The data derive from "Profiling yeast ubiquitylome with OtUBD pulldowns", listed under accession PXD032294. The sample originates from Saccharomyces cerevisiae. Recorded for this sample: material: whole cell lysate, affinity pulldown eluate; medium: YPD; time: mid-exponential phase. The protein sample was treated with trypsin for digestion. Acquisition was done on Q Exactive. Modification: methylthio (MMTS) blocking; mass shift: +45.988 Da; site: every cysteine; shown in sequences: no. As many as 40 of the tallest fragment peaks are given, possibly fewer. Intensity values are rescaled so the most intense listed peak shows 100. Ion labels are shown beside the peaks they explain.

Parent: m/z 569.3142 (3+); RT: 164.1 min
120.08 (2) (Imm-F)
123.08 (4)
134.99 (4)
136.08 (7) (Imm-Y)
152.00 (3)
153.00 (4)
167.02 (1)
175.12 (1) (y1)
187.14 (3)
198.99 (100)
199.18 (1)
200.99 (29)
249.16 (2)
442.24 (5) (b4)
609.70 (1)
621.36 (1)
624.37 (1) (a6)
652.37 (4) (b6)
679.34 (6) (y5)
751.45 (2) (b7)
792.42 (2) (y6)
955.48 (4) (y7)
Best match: GRIDPLVYLDEFLR (probable)
PTMs: none
Monoisotopic mass: 1704.9199 Da
Precursor error: +0.5 ppm
Source protein: Site-specific recombinase Flp (FLP1, P03870)